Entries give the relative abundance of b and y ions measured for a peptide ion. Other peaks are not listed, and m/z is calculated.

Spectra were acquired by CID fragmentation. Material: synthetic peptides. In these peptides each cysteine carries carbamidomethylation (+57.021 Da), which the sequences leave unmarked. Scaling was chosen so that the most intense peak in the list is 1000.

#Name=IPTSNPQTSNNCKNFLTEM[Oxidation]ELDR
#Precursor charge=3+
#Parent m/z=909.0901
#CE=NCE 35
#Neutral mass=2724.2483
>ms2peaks
1. m_z = 266.640, y = 3, annotation = y4^2
2. m_z = 290.146, y = 15, annotation = y2
3. m_z = 312.192, y = 17, annotation = b3
4. m_z = 340.158, y = 2, annotation = y5^2
5. m_z = 399.224, y = 23, annotation = b4
6. m_z = 403.230, y = 47, annotation = y3
7. m_z = 455.203, y = 17, annotation = y7^2
8. m_z = 513.267, y = 128, annotation = b5
9. m_z = 532.273, y = 58, annotation = y4
10. m_z = 585.279, y = 10, annotation = y9^2
11. m_z = 610.320, y = 38, annotation = b6
12. m_z = 642.300, y = 62, annotation = y10^2
13. m_z = 679.308, y = 87, annotation = y5
14. m_z = 706.348, y = 58, annotation = y11^2
15. m_z = 738.378, y = 157, annotation = b7
16. m_z = 778.860, y = 169, annotation = b14^2
17. m_z = 786.363, y = 89, annotation = y12^2
18. m_z = 808.351, y = 139, annotation = y6
19. m_z = 839.426, y = 78, annotation = b8
20. m_z = 843.385, y = 158, annotation = y13^2
21. m_z = 852.394, y = 115, annotation = b15^2
22. m_z = 900.406, y = 441, annotation = y14^2
23. m_z = 909.398, y = 13, annotation = y7
24. m_z = 926.458, y = 29, annotation = b9
25. m_z = 943.922, y = 118, annotation = y15^2
26. m_z = 959.460, y = 22, annotation = b17^2
27. m_z = 994.446, y = 78, annotation = y16^2
28. m_z = 1022.482, y = 209, annotation = y8
29. m_z = 1023.981, y = 93, annotation = b18^2
30. m_z = 1040.501, y = 34, annotation = b10
31. m_z = 1058.475, y = 25, annotation = y17^2
32. m_z = 1097.499, y = 41, annotation = b19^2
33. m_z = 1107.002, y = 1000, annotation = y18^2
34. m_z = 1162.020, y = 35, annotation = b20^2
35. m_z = 1164.023, y = 276, annotation = y19^2
36. m_z = 1169.551, y = 129, annotation = y9
37. m_z = 1207.539, y = 219, annotation = y20^2
38. m_z = 1218.562, y = 67, annotation = b21^2
39. m_z = 1258.063, y = 336, annotation = y21^2
40. m_z = 1276.076, y = 101, annotation = b22^2
41. m_z = 1283.594, y = 156, annotation = y10
42. m_z = 1306.589, y = 193, annotation = y22^2
43. m_z = 1314.574, y = 42, annotation = b12
44. m_z = 1411.689, y = 33, annotation = y11
45. m_z = 1442.669, y = 22, annotation = b13
46. m_z = 1556.712, y = 10, annotation = b14
47. m_z = 1571.719, y = 8, annotation = y12
48. m_z = 1685.762, y = 4, annotation = y13
49. m_z = 1703.781, y = 8, annotation = b15

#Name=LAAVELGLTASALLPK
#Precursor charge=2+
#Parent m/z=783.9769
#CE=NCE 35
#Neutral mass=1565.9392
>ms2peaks
1. m_z = 244.166, y = 273, annotation = y2
2. m_z = 256.166, y = 15, annotation = b3
3. m_z = 355.234, y = 23, annotation = b4
4. m_z = 357.250, y = 399, annotation = y3
5. m_z = 400.747, y = 1, annotation = y8^2
6. m_z = 457.289, y = 2, annotation = y9^2
7. m_z = 470.334, y = 94, annotation = y4
8. m_z = 484.277, y = 66, annotation = b5
9. m_z = 541.371, y = 244, annotation = y5
10. m_z = 542.342, y = 35, annotation = y11^2
11. m_z = 597.361, y = 203, annotation = b6
12. m_z = 628.403, y = 414, annotation = y6
13. m_z = 654.382, y = 82, annotation = b7
14. m_z = 656.398, y = 15, annotation = y13^2
15. m_z = 691.916, y = 9, annotation = y14^2
16. m_z = 699.440, y = 392, annotation = y7
17. m_z = 727.435, y = 3, annotation = y15^2
18. m_z = 767.466, y = 285, annotation = b8
19. m_z = 800.488, y = 371, annotation = y8
20. m_z = 868.514, y = 194, annotation = b9
21. m_z = 913.572, y = 175, annotation = y9
22. m_z = 939.551, y = 177, annotation = b10
23. m_z = 970.593, y = 642, annotation = y10
24. m_z = 1026.583, y = 176, annotation = b11
25. m_z = 1083.677, y = 196, annotation = y11
26. m_z = 1097.620, y = 111, annotation = b12
27. m_z = 1210.704, y = 844, annotation = b13
28. m_z = 1212.720, y = 206, annotation = y12
29. m_z = 1311.788, y = 14, annotation = y13
30. m_z = 1323.788, y = 1000, annotation = b14
31. m_z = 1382.825, y = 10, annotation = y14
32. m_z = 1420.841, y = 11, annotation = b15
33. m_z = 1453.862, y = 2, annotation = y15

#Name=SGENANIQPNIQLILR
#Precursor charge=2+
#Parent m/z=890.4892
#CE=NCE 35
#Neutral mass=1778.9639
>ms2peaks
1. m_z = 274.103, y = 2, annotation = b3
2. m_z = 288.203, y = 24, annotation = y2
3. m_z = 388.146, y = 8, annotation = b4
4. m_z = 401.287, y = 30, annotation = y3
5. m_z = 459.183, y = 34, annotation = b5
6. m_z = 514.371, y = 42, annotation = y4
7. m_z = 547.838, y = 1, annotation = y9^2
8. m_z = 573.226, y = 29, annotation = b6
9. m_z = 604.380, y = 2, annotation = y10^2
10. m_z = 642.430, y = 100, annotation = y5
11. m_z = 661.401, y = 3, annotation = y11^2
12. m_z = 686.310, y = 189, annotation = b7
13. m_z = 696.920, y = 2, annotation = y12^2
14. m_z = 753.941, y = 12, annotation = y13^2
15. m_z = 755.514, y = 21, annotation = y6
16. m_z = 814.369, y = 180, annotation = b8
17. m_z = 818.462, y = 12, annotation = y14^2
18. m_z = 869.557, y = 22, annotation = y7
19. m_z = 911.422, y = 5, annotation = b9
20. m_z = 966.609, y = 1000, annotation = y8
21. m_z = 1025.465, y = 7, annotation = b10
22. m_z = 1094.668, y = 643, annotation = y9
23. m_z = 1138.549, y = 41, annotation = b11
24. m_z = 1207.752, y = 120, annotation = y10
25. m_z = 1266.607, y = 18, annotation = b12
26. m_z = 1321.795, y = 89, annotation = y11
27. m_z = 1379.691, y = 20, annotation = b13
28. m_z = 1392.832, y = 19, annotation = y12
29. m_z = 1492.775, y = 30, annotation = b14
30. m_z = 1506.875, y = 1, annotation = y13
31. m_z = 1605.859, y = 22, annotation = b15
32. m_z = 1635.918, y = 3, annotation = y14

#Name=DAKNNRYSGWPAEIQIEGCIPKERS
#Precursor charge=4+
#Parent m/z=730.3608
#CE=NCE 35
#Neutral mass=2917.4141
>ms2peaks
1. m_z = 215.108, y = 4, annotation = b4^2
2. m_z = 233.789, y = 2, annotation = b6^3
3. m_z = 243.813, y = 9, annotation = y6^3
4. m_z = 260.148, y = 3, annotation = y4^2
5. m_z = 262.151, y = 12, annotation = y2
6. m_z = 272.130, y = 4, annotation = b5^2
7. m_z = 288.144, y = 2, annotation = b7^3
8. m_z = 297.157, y = 8, annotation = y7^3
9. m_z = 308.674, y = 37, annotation = y5^2
10. m_z = 315.166, y = 7, annotation = b3
11. m_z = 316.164, y = 5, annotation = y8^3
12. m_z = 317.154, y = 4, annotation = b8^3
13. m_z = 336.162, y = 2, annotation = b9^3
14. m_z = 350.180, y = 9, annotation = b6^2
15. m_z = 359.178, y = 6, annotation = y9^3
16. m_z = 365.216, y = 14, annotation = y6^2
17. m_z = 391.194, y = 16, annotation = y3
18. m_z = 398.188, y = 6, annotation = b10^3
19. m_z = 429.209, y = 10, annotation = b4
20. m_z = 430.539, y = 10, annotation = b11^3
21. m_z = 431.712, y = 15, annotation = b7^2
22. m_z = 439.559, y = 15, annotation = y11^3
23. m_z = 445.232, y = 10, annotation = y7^2
24. m_z = 454.218, y = 7, annotation = b12^3
25. m_z = 473.742, y = 100, annotation = y8^2
26. m_z = 475.228, y = 20, annotation = b8^2
27. m_z = 477.254, y = 13, annotation = y12^3
28. m_z = 497.232, y = 20, annotation = b13^3
29. m_z = 503.739, y = 95, annotation = b9^2
30. m_z = 519.289, y = 26, annotation = y4
31. m_z = 520.268, y = 18, annotation = y13^3
32. m_z = 534.927, y = 22, annotation = b14^3
33. m_z = 538.264, y = 66, annotation = y9^2
34. m_z = 543.252, y = 15, annotation = b5
35. m_z = 576.298, y = 591, annotation = y15^3
36. m_z = 594.806, y = 120, annotation = y10^2
37. m_z = 596.778, y = 143, annotation = b10^2
38. m_z = 615.308, y = 40, annotation = b16^3
39. m_z = 616.341, y = 383, annotation = y5
40. m_z = 638.324, y = 53, annotation = y16^3
41. m_z = 645.305, y = 87, annotation = b11^2
42. m_z = 657.332, y = 51, annotation = y17^3
43. m_z = 658.835, y = 150, annotation = y11^2
44. m_z = 677.329, y = 134, annotation = b18^3
45. m_z = 680.823, y = 55, annotation = b12^2
46. m_z = 686.342, y = 51, annotation = y18^3
47. m_z = 699.353, y = 49, annotation = b6
48. m_z = 715.377, y = 192, annotation = y12^2
49. m_z = 740.697, y = 12, annotation = y19^3
50. m_z = 745.345, y = 198, annotation = b13^2
51. m_z = 768.367, y = 12, annotation = b20^3
52. m_z = 779.898, y = 216, annotation = y13^2
53. m_z = 792.730, y = 38, annotation = y20^3
54. m_z = 801.887, y = 101, annotation = b14^2
55. m_z = 815.417, y = 181, annotation = y14^2
56. m_z = 830.745, y = 72, annotation = y21^3
57. m_z = 843.417, y = 24, annotation = b22^3
58. m_z = 862.417, y = 27, annotation = b7
59. m_z = 863.943, y = 1000, annotation = y15^2
60. m_z = 865.916, y = 232, annotation = b15^2
61. m_z = 886.431, y = 31, annotation = b23^3
62. m_z = 889.456, y = 48, annotation = y7
63. m_z = 922.458, y = 82, annotation = b16^2
64. m_z = 935.136, y = 16, annotation = y24^3
65. m_z = 938.464, y = 20, annotation = b24^3
66. m_z = 946.477, y = 140, annotation = y8
67. m_z = 949.449, y = 27, annotation = b8
68. m_z = 956.983, y = 21, annotation = y16^2
69. m_z = 985.494, y = 73, annotation = y17^2
70. m_z = 986.979, y = 52, annotation = b17^2
71. m_z = 1006.470, y = 62, annotation = b9
72. m_z = 1015.490, y = 22, annotation = b18^2
73. m_z = 1029.010, y = 12, annotation = y18^2
74. m_z = 1075.520, y = 101, annotation = y9
75. m_z = 1095.505, y = 59, annotation = b19^2
76. m_z = 1110.541, y = 13, annotation = y19^2
77. m_z = 1152.047, y = 31, annotation = b20^2
78. m_z = 1188.592, y = 42, annotation = y20^2
79. m_z = 1188.604, y = 42, annotation = y10
80. m_z = 1192.549, y = 182, annotation = b10
81. m_z = 1200.574, y = 3, annotation = b21^2
82. m_z = 1245.613, y = 3, annotation = y21^2
83. m_z = 1264.621, y = 3, annotation = b22^2
84. m_z = 1289.602, y = 6, annotation = b11
85. m_z = 1302.635, y = 2, annotation = y22^2
86. m_z = 1316.663, y = 15, annotation = y11
87. m_z = 1360.639, y = 2, annotation = b12
88. m_z = 1429.747, y = 4, annotation = y12
89. m_z = 1489.682, y = 3, annotation = b13
90. m_z = 1558.789, y = 1, annotation = y13
91. m_z = 1602.766, y = 2, annotation = b14
92. m_z = 1629.827, y = 1, annotation = y14
93. m_z = 1726.879, y = 1, annotation = y15
94. m_z = 1730.824, y = 1, annotation = b15
95. m_z = 1843.909, y = 1, annotation = b16

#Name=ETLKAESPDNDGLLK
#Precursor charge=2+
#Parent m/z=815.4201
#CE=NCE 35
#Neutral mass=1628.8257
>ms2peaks
1. m_z = 260.197, y = 32, annotation = y2
2. m_z = 344.182, y = 29, annotation = b3
3. m_z = 373.281, y = 10, annotation = y3
4. m_z = 380.198, y = 3, annotation = b7^2
5. m_z = 430.302, y = 316, annotation = y4
6. m_z = 436.230, y = 24, annotation = y8^2
7. m_z = 472.277, y = 62, annotation = b4
8. m_z = 486.238, y = 4, annotation = b9^2
9. m_z = 543.259, y = 153, annotation = b10^2
10. m_z = 543.314, y = 153, annotation = b5
11. m_z = 544.267, y = 29, annotation = y10^2
12. m_z = 545.329, y = 34, annotation = y5
13. m_z = 629.283, y = 39, annotation = b12^2
14. m_z = 643.833, y = 438, annotation = y12^2
15. m_z = 659.372, y = 384, annotation = y6
16. m_z = 672.356, y = 308, annotation = b6
17. m_z = 685.825, y = 13, annotation = b13^2
18. m_z = 700.375, y = 244, annotation = y13^2
19. m_z = 742.367, y = 102, annotation = b14^2
20. m_z = 750.899, y = 250, annotation = y14^2
21. m_z = 759.388, y = 206, annotation = b7
22. m_z = 774.399, y = 48, annotation = y7
23. m_z = 856.441, y = 7, annotation = b8
24. m_z = 871.452, y = 643, annotation = y8
25. m_z = 958.484, y = 794, annotation = y9
26. m_z = 971.468, y = 224, annotation = b9
27. m_z = 1085.511, y = 25, annotation = b10
28. m_z = 1087.527, y = 609, annotation = y10
29. m_z = 1158.564, y = 1000, annotation = y11
30. m_z = 1200.538, y = 249, annotation = b11
31. m_z = 1257.559, y = 23, annotation = b12
32. m_z = 1286.659, y = 71, annotation = y12
33. m_z = 1370.643, y = 60, annotation = b13
34. m_z = 1399.743, y = 9, annotation = y13
35. m_z = 1483.728, y = 100, annotation = b14

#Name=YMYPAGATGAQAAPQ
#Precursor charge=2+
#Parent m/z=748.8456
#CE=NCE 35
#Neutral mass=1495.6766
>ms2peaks
1. m_z = 244.129, y = 366, annotation = y2
2. m_z = 295.111, y = 51, annotation = b2
3. m_z = 315.166, y = 52, annotation = y3
4. m_z = 386.203, y = 39, annotation = y4
5. m_z = 458.174, y = 186, annotation = b3
6. m_z = 514.262, y = 66, annotation = y5
7. m_z = 555.227, y = 13, annotation = b4
8. m_z = 585.299, y = 53, annotation = y6
9. m_z = 626.264, y = 111, annotation = b5
10. m_z = 642.321, y = 97, annotation = y7
11. m_z = 683.286, y = 72, annotation = b6
12. m_z = 743.368, y = 1, annotation = y8
13. m_z = 754.323, y = 19, annotation = b7
14. m_z = 814.405, y = 22, annotation = y9
15. m_z = 855.371, y = 129, annotation = b8
16. m_z = 871.427, y = 105, annotation = y10
17. m_z = 912.392, y = 28, annotation = b9
18. m_z = 942.464, y = 29, annotation = y11
19. m_z = 983.429, y = 84, annotation = b10
20. m_z = 1039.517, y = 414, annotation = y12
21. m_z = 1111.488, y = 64, annotation = b11
22. m_z = 1182.525, y = 99, annotation = b12
23. m_z = 1202.580, y = 10, annotation = y13
24. m_z = 1253.562, y = 1000, annotation = b13
25. m_z = 1333.620, y = 6, annotation = y14
26. m_z = 1350.615, y = 22, annotation = b14

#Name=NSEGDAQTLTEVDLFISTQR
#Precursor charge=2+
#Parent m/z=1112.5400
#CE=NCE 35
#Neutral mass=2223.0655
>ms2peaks
1. m_z = 331.125, y = 12, annotation = b3
2. m_z = 388.146, y = 18, annotation = b4
3. m_z = 404.225, y = 54, annotation = y3
4. m_z = 491.257, y = 647, annotation = y4
5. m_z = 503.173, y = 57, annotation = b5
6. m_z = 574.210, y = 59, annotation = b6
7. m_z = 604.320, y = 447, annotation = y10^2
8. m_z = 604.341, y = 447, annotation = y5
9. m_z = 702.269, y = 104, annotation = b7
10. m_z = 751.410, y = 761, annotation = y6
11. m_z = 803.317, y = 113, annotation = b8
12. m_z = 825.938, y = 33, annotation = y14^2
13. m_z = 861.457, y = 36, annotation = y15^2
14. m_z = 864.494, y = 388, annotation = y7
15. m_z = 916.401, y = 177, annotation = b9
16. m_z = 918.971, y = 40, annotation = y16^2
17. m_z = 947.481, y = 68, annotation = y17^2
18. m_z = 979.521, y = 899, annotation = y8
19. m_z = 1012.003, y = 176, annotation = y18^2
20. m_z = 1017.448, y = 92, annotation = b10
21. m_z = 1055.519, y = 85, annotation = y19^2
22. m_z = 1078.589, y = 540, annotation = y9
23. m_z = 1146.491, y = 94, annotation = b11
24. m_z = 1207.632, y = 412, annotation = y10
25. m_z = 1245.559, y = 252, annotation = b12
26. m_z = 1308.679, y = 1000, annotation = y11
27. m_z = 1360.586, y = 174, annotation = b13
28. m_z = 1421.763, y = 349, annotation = y12
29. m_z = 1473.670, y = 226, annotation = b14
30. m_z = 1522.811, y = 516, annotation = y13
31. m_z = 1620.739, y = 147, annotation = b15
32. m_z = 1650.870, y = 149, annotation = y14
33. m_z = 1733.823, y = 333, annotation = b16
34. m_z = 1836.934, y = 19, annotation = y16
35. m_z = 1893.955, y = 17, annotation = y17
36. m_z = 1921.903, y = 13, annotation = b18

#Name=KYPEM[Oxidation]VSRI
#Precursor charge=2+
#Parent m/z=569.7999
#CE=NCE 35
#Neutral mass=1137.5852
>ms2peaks
1. m_z = 288.203, y = 10, annotation = y2
2. m_z = 292.166, y = 151, annotation = b2
3. m_z = 311.173, y = 4, annotation = y5^2
4. m_z = 333.152, y = 3, annotation = b5^2
5. m_z = 375.235, y = 33, annotation = y3
6. m_z = 389.218, y = 10, annotation = b3
7. m_z = 424.221, y = 373, annotation = y7^2
8. m_z = 426.202, y = 4, annotation = b7^2
9. m_z = 474.303, y = 124, annotation = y4
10. m_z = 504.253, y = 146, annotation = b8^2
11. m_z = 505.752, y = 501, annotation = y8^2
12. m_z = 518.261, y = 42, annotation = b4
13. m_z = 621.339, y = 79, annotation = y5
14. m_z = 665.296, y = 8, annotation = b5
15. m_z = 750.381, y = 46, annotation = y6
16. m_z = 764.365, y = 14, annotation = b6
17. m_z = 847.434, y = 1000, annotation = y7
18. m_z = 851.397, y = 8, annotation = b7
19. m_z = 1007.498, y = 3, annotation = b8
20. m_z = 1010.498, y = 199, annotation = y8

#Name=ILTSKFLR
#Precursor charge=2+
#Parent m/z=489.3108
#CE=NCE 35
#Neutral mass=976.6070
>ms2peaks
1. m_z = 175.119, y = 37, annotation = y1
2. m_z = 227.175, y = 178, annotation = b2
3. m_z = 272.179, y = 2, annotation = b5^2
4. m_z = 282.187, y = 33, annotation = y4^2
5. m_z = 288.203, y = 28, annotation = y2
6. m_z = 325.703, y = 30, annotation = y5^2
7. m_z = 328.223, y = 56, annotation = b3
8. m_z = 345.713, y = 22, annotation = b6^2
9. m_z = 376.227, y = 963, annotation = y6^2
10. m_z = 402.255, y = 2, annotation = b7^2
11. m_z = 415.255, y = 26, annotation = b4
12. m_z = 432.769, y = 500, annotation = y7^2
13. m_z = 435.271, y = 225, annotation = y3
14. m_z = 543.350, y = 23, annotation = b5
15. m_z = 563.366, y = 103, annotation = y4
16. m_z = 650.398, y = 250, annotation = y5
17. m_z = 690.419, y = 21, annotation = b6
18. m_z = 751.446, y = 1000, annotation = y6
19. m_z = 803.503, y = 38, annotation = b7
20. m_z = 864.530, y = 44, annotation = y7

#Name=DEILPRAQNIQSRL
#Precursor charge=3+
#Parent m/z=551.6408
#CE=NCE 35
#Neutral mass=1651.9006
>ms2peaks
1. m_z = 188.121, y = 6, annotation = y3^2
2. m_z = 245.077, y = 263, annotation = b2
3. m_z = 252.150, y = 12, annotation = y4^2
4. m_z = 288.203, y = 17, annotation = y2
5. m_z = 358.161, y = 197, annotation = b3
6. m_z = 375.235, y = 27, annotation = y3
7. m_z = 398.222, y = 48, annotation = b7^2
8. m_z = 429.743, y = 76, annotation = y7^2
9. m_z = 462.251, y = 49, annotation = b8^2
10. m_z = 465.262, y = 57, annotation = y8^2
11. m_z = 471.245, y = 310, annotation = b4
12. m_z = 503.294, y = 140, annotation = y4
13. m_z = 519.272, y = 72, annotation = b9^2
14. m_z = 543.312, y = 636, annotation = y9^2
15. m_z = 568.298, y = 29, annotation = b5
16. m_z = 575.814, y = 38, annotation = b10^2
17. m_z = 591.839, y = 1000, annotation = y10^2
18. m_z = 616.378, y = 50, annotation = y5
19. m_z = 639.844, y = 53, annotation = b11^2
20. m_z = 683.360, y = 57, annotation = b12^2
21. m_z = 724.399, y = 40, annotation = b6
22. m_z = 730.421, y = 49, annotation = y6
23. m_z = 769.444, y = 23, annotation = y13^2
24. m_z = 795.436, y = 12, annotation = b7
25. m_z = 858.479, y = 62, annotation = y7
26. m_z = 923.495, y = 9, annotation = b8
27. m_z = 929.516, y = 4, annotation = y8
28. m_z = 1037.537, y = 4, annotation = b9
29. m_z = 1150.621, y = 3, annotation = b10

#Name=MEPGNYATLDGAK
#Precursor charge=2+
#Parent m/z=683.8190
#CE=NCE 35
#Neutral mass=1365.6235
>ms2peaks
1. m_z = 218.150, y = 1, annotation = y2
2. m_z = 261.090, y = 27, annotation = b2
3. m_z = 275.171, y = 9, annotation = y3
4. m_z = 302.669, y = 1, annotation = y6^2
5. m_z = 338.187, y = 1, annotation = y7^2
6. m_z = 358.143, y = 1, annotation = b3
7. m_z = 390.198, y = 3, annotation = y4
8. m_z = 415.165, y = 3, annotation = b4
9. m_z = 476.740, y = 1, annotation = y9^2
10. m_z = 503.282, y = 6, annotation = y5
11. m_z = 505.251, y = 1, annotation = y10^2
12. m_z = 529.208, y = 3, annotation = b5
13. m_z = 553.777, y = 1000, annotation = y11^2
14. m_z = 604.330, y = 12, annotation = y6
15. m_z = 618.299, y = 9, annotation = y12^2
16. m_z = 675.367, y = 37, annotation = y7
17. m_z = 692.271, y = 4, annotation = b6
18. m_z = 763.308, y = 5, annotation = b7
19. m_z = 838.430, y = 13, annotation = y8
20. m_z = 864.356, y = 3, annotation = b8
21. m_z = 952.473, y = 8, annotation = y9
22. m_z = 977.440, y = 3, annotation = b9
23. m_z = 1009.495, y = 8, annotation = y10
24. m_z = 1092.467, y = 6, annotation = b10
25. m_z = 1106.548, y = 156, annotation = y11
26. m_z = 1149.488, y = 1, annotation = b11
27. m_z = 1220.525, y = 2, annotation = b12
28. m_z = 1235.590, y = 2, annotation = y12

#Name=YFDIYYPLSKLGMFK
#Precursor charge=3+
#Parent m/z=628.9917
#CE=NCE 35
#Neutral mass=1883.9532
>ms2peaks
1. m_z = 213.114, y = 2, annotation = y3^2
2. m_z = 294.181, y = 3, annotation = y2
3. m_z = 298.167, y = 3, annotation = y5^2
4. m_z = 311.139, y = 125, annotation = b2
5. m_z = 362.215, y = 1, annotation = y6^2
6. m_z = 405.731, y = 4, annotation = y7^2
7. m_z = 425.222, y = 5, annotation = y3
8. m_z = 426.166, y = 128, annotation = b3
9. m_z = 462.273, y = 2, annotation = y8^2
10. m_z = 482.243, y = 13, annotation = y4
11. m_z = 510.799, y = 137, annotation = y9^2
12. m_z = 539.250, y = 56, annotation = b4
13. m_z = 592.331, y = 159, annotation = y10^2
14. m_z = 595.327, y = 11, annotation = y5
15. m_z = 645.824, y = 3, annotation = b10^2
16. m_z = 673.862, y = 307, annotation = y11^2
17. m_z = 702.313, y = 23, annotation = b5
18. m_z = 702.366, y = 23, annotation = b11^2
19. m_z = 723.422, y = 5, annotation = y6
20. m_z = 730.405, y = 255, annotation = y12^2
21. m_z = 730.877, y = 255, annotation = b12^2
22. m_z = 787.918, y = 1000, annotation = y13^2
23. m_z = 796.397, y = 6, annotation = b13^2
24. m_z = 810.454, y = 10, annotation = y7
25. m_z = 861.452, y = 195, annotation = y14^2
26. m_z = 865.377, y = 13, annotation = b6
27. m_z = 869.931, y = 3, annotation = b14^2
28. m_z = 923.538, y = 3, annotation = y8
29. m_z = 962.429, y = 2, annotation = b7
30. m_z = 1020.591, y = 42, annotation = y9
31. m_z = 1075.514, y = 1, annotation = b8
32. m_z = 1162.546, y = 1, annotation = b9
33. m_z = 1183.654, y = 4, annotation = y10
34. m_z = 1290.641, y = 1, annotation = b10
35. m_z = 1346.718, y = 1, annotation = y11
36. m_z = 1403.725, y = 1, annotation = b11

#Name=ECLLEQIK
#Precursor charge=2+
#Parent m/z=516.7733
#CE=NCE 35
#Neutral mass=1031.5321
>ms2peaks
1. m_z = 147.113, y = 42, annotation = y1
2. m_z = 259.153, y = 7, annotation = y4^2
3. m_z = 260.197, y = 272, annotation = y2
4. m_z = 290.081, y = 103, annotation = b2
5. m_z = 372.237, y = 78, annotation = y6^2
6. m_z = 388.255, y = 1000, annotation = y3
7. m_z = 403.165, y = 76, annotation = b3
8. m_z = 452.252, y = 31, annotation = y7^2
9. m_z = 517.298, y = 2, annotation = y4
10. m_z = 630.382, y = 942, annotation = y5
11. m_z = 645.291, y = 28, annotation = b5
12. m_z = 743.466, y = 500, annotation = y6
13. m_z = 773.350, y = 14, annotation = b6
14. m_z = 886.434, y = 63, annotation = b7
15. m_z = 903.497, y = 3, annotation = y7

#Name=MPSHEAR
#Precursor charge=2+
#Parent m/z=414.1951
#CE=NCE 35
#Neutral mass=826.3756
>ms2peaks
1. m_z = 175.119, y = 24, annotation = y1
2. m_z = 227.099, y = 1, annotation = b4^2
3. m_z = 229.101, y = 68, annotation = b2
4. m_z = 246.156, y = 239, annotation = y2
5. m_z = 256.632, y = 105, annotation = y4^2
6. m_z = 300.148, y = 453, annotation = y5^2
7. m_z = 316.133, y = 53, annotation = b3
8. m_z = 327.139, y = 1, annotation = b6^2
9. m_z = 348.675, y = 1000, annotation = y6^2
10. m_z = 375.199, y = 112, annotation = y3
11. m_z = 453.191, y = 24, annotation = b4
12. m_z = 512.258, y = 163, annotation = y4
13. m_z = 582.234, y = 197, annotation = b5
14. m_z = 599.290, y = 402, annotation = y5
15. m_z = 653.271, y = 19, annotation = b6
16. m_z = 696.342, y = 506, annotation = y6